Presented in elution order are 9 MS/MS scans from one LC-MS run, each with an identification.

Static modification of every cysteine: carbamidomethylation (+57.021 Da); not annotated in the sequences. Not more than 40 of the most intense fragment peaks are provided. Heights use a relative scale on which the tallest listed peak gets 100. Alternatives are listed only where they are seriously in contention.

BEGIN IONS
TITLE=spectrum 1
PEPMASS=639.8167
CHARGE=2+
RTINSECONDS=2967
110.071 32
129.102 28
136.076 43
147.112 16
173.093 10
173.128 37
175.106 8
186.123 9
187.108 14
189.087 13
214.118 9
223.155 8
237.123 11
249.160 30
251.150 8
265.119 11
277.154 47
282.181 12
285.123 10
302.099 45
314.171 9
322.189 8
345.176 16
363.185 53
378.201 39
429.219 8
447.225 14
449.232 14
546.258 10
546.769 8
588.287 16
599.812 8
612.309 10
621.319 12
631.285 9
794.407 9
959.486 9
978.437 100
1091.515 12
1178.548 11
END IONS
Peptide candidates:
- VSIDGEDISNTK isolated at M+1 (prob. 90%)
Elemental formula: C52H88N14O23 | Theoretical neutral mass: 1276.6147 Da | Backbone bonds with an ion: 5 of 11 | Species: Liquorilactobacillus hordei
Assigned peaks: 147.112 is y(1) | 449.232 is y(4) | 978.437 is y(9) | 1091.515 is y(10) | 546.258 is y(10)^2 | 1178.548 is y(11) | 187.108 is b(2) | 129.102 is y(1)-H2O | 345.176 is y(3)-NH3 | 282.181 is b(3)-H2O | 302.099 is internal DGE

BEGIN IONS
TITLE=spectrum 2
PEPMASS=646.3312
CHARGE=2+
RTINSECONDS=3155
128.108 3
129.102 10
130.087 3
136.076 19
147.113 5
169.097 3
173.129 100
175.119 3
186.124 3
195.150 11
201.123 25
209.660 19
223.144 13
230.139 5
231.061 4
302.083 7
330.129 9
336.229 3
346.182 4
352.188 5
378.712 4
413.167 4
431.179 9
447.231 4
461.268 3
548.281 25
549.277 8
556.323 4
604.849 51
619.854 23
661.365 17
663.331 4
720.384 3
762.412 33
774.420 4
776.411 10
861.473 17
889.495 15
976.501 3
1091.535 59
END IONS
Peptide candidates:
- SIN[Deamidated]DVTITTGNR (prob. 90%)
Elemental formula: C52H90N16O22 | Theoretical neutral mass: 1290.6416 Da | Backbone bonds with an ion: 9 of 11 | Species: Liquorilactobacillus hordei
Assigned peaks: 175.119 is y(1) | 346.182 is y(3) | 447.231 is y(4) | 548.281 is y(5) | 661.365 is y(6) | 762.412 is y(7) | 861.473 is y(8) | 976.501 is y(9) | 1091.535 is y(10) | 201.123 is b(2) | 431.179 is b(4) | 413.167 is b(4)-H2O | 173.129 is a(2) | 231.061 is internal N[Deamidated]D | 330.129 is internal N[Deamidated]DV

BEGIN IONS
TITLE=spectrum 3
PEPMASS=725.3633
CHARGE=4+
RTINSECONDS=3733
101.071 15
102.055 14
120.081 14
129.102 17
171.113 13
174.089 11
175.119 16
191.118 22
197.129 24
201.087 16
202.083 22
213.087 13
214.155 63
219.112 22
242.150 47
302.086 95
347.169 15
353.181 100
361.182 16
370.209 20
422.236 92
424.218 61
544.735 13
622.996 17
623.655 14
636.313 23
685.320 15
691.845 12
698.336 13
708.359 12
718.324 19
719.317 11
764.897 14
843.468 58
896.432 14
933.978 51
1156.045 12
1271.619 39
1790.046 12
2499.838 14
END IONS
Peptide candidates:
- QLQAFAEENPEIKQPDSEPDQSLKR isolated at M+1 (prob. 85%)
Elemental formula: C124H197N35O45 | Theoretical neutral mass: 2896.4203 Da | Backbone bonds with an ion: 6 of 24 | Species: Liquorilactobacillus hordei
Assigned peaks: 175.119 is y(1) | 843.468 is y(7) | 422.236 is y(7)^2 | 1271.619 is y(11) | 636.313 is y(11)^2 | 933.978 is y(16)^2 | 622.996 is y(16)^3 | 242.150 is b(2) | 370.209 is b(3) | 353.181 is b(3)-NH3 | 424.218 is b(4)-NH3 | 101.071 is a(1) | 214.155 is a(2) | 191.118 is internal AF-CO | 201.087 is internal AE | 213.087 is internal PD | 219.112 is internal AF | 347.169 is internal QAF | 102.055 is Imm-E | 120.081 is Imm-F

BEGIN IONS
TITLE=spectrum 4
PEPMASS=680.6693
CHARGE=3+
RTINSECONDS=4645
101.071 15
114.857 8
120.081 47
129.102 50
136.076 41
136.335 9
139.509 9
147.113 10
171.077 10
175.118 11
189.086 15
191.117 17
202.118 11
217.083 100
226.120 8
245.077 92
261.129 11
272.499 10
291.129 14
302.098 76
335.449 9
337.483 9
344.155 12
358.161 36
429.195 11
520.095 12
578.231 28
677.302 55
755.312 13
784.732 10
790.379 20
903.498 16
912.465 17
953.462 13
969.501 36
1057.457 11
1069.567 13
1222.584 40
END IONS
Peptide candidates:
- DELALM[Oxidation]KPTAYLVNECR isolated at M+1 (prob. 99%)
Elemental formula: C87H143N23O29S2 | Theoretical neutral mass: 2037.9863 Da | Backbone bonds with an ion: 9 of 16 | Species: Liquorilactobacillus hordei
Assigned peaks: 175.118 is y(1) | 578.231 is y(4) | 677.302 is y(5) | 790.379 is y(6) | 953.462 is y(7) | 1222.584 is y(10) | 245.077 is b(2) | 358.161 is b(3) | 429.195 is b(4) | 217.083 is a(2) | 136.076 is Imm-Y

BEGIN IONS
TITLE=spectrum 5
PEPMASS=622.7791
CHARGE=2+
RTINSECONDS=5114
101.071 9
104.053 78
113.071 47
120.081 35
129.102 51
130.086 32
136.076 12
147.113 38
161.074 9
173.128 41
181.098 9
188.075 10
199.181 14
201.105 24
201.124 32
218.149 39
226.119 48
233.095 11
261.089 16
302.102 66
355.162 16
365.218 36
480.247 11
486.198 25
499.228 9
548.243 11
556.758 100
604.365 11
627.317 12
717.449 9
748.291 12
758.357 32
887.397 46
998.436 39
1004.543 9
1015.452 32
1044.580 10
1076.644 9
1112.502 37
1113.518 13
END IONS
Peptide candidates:
- MPQEMFDFAK isolated at M+1 (prob. 99%)
Elemental formula: C56H82N12O16S2 | Theoretical neutral mass: 1242.5413 Da | Backbone bonds with an ion: 9 of 9 | Species: Liquorilactobacillus hordei
Assigned peaks: 147.113 is y(1) | 218.149 is y(2) | 365.218 is y(3) | 480.247 is y(4) | 627.317 is y(5) | 758.357 is y(6) | 887.397 is y(7) | 1015.452 is y(8) | 1112.502 is y(9) | 556.758 is y(9)^2 | 486.198 is b(4) | 129.102 is y(1)-H2O | 130.086 is y(1)-NH3 | 201.124 is y(2)-NH3 | 998.436 is y(8)-NH3 | 499.228 is y(8)-H2O^2 | 548.243 is y(9)-NH3^2 | 201.105 is a(2) | 226.119 is internal PQ | 233.095 is internal EM-CO | 261.089 is internal EM | 355.162 is internal PQE | 748.291 is internal PQEMFD | 101.071 is Imm-Q | 104.053 is Imm-M | 120.081 is Imm-F

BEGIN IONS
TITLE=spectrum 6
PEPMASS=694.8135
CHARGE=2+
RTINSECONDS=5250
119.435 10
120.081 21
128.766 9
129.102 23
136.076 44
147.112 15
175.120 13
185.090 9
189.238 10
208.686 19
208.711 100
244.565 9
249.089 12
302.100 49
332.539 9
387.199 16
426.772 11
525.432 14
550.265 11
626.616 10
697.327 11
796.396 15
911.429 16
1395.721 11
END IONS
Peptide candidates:
- M[Oxidation]TDLDVFYPDR isolated at M+1 (prob. 99%)
Elemental formula: C61H90N14O21S | Theoretical neutral mass: 1386.6126 Da | Backbone bonds with an ion: 7 of 10 | Species: Liquorilactobacillus hordei
Assigned peaks: 175.120 is y(1) | 387.199 is y(3) | 550.265 is y(4) | 697.327 is y(5) | 796.396 is y(6) | 911.429 is y(7) | 249.089 is b(2) | 185.090 is b(2)-CH4SO | 120.081 is Imm-F | 136.076 is Imm-Y

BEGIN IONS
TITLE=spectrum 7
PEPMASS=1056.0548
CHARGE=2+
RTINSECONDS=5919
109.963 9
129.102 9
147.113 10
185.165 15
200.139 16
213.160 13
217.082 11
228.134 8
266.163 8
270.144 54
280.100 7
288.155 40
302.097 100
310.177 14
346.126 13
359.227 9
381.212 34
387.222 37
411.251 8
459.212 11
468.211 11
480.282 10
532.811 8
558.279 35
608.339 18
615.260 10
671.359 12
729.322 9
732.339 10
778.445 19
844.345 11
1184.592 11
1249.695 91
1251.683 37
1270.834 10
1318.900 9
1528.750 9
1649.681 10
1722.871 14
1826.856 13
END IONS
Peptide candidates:
- SSLVSEEQPFNLGIQVAYK isolated at M+2 (prob. 99%)
Elemental formula: C95H149N23O31 | Theoretical neutral mass: 2108.0790 Da | Backbone bonds with an ion: 10 of 18 | Species: Liquorilactobacillus hordei
Assigned peaks: 147.113 is y(1) | 310.177 is y(2) | 381.212 is y(3) | 480.282 is y(4) | 608.339 is y(5) | 778.445 is y(7) | 1249.695 is y(11) | 1722.871 is y(15) | 288.155 is b(3) | 387.222 is b(4) | 732.339 is b(7) | 129.102 is y(1)-H2O | 270.144 is b(3)-H2O | 359.227 is a(4) | 185.165 is internal LV-CO | 200.139 is internal NL-CO | 213.160 is internal LV | 217.082 is internal SE | 228.134 is internal NL | 346.126 is internal SEE

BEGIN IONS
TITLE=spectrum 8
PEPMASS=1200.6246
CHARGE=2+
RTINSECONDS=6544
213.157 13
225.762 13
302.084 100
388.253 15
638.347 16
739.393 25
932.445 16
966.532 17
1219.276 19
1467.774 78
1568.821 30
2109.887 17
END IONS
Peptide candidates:
- IFNGDQGVTPIYQQVTSYLQK isolated at M+1 (prob. 85%)
Elemental formula: C109H167N27O34 | Theoretical neutral mass: 2398.2169 Da | Backbone bonds with an ion: 5 of 20 | Species: Liquorilactobacillus hordei
Assigned peaks: 388.253 is y(3) | 638.347 is y(5) | 739.393 is y(6) | 1467.774 is y(12) | 1568.821 is y(13) | 932.445 is b(9)

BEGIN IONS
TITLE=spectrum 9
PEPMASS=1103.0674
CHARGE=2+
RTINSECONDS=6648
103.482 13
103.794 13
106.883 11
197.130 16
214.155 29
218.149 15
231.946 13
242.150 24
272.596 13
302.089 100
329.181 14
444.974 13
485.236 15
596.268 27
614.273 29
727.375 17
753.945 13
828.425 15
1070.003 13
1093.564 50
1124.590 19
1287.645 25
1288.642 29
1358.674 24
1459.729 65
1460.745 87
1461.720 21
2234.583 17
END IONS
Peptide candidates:
- QLSSNTITAYTEYLSALEAK isolated at M+2 (prob. 90%)
Elemental formula: C97H155N23O35 | Theoretical neutral mass: 2202.1056 Da | Backbone bonds with an ion: 7 of 19 | Species: Liquorilactobacillus nagelii
Assigned peaks: 218.149 is y(2) | 1124.590 is y(10) | 1287.645 is y(11) | 1358.674 is y(12) | 1459.729 is y(13) | 242.150 is b(2) | 329.181 is b(3) | 614.273 is b(6)-NH3 | 214.155 is a(2) | 1288.642 is y(11) isotope

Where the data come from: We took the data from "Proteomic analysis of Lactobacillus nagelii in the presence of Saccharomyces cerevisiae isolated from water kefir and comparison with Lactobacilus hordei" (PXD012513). The sample: organism: Liquorilactobacillus hordei; strain: TMW 1.1822; material: whole culture cells; treatment: none (single culture); time: 10 hour; medium: water kefir medium. The digest was prepared with trypsin. Run on Q Exactive HF, fragmented with HCD.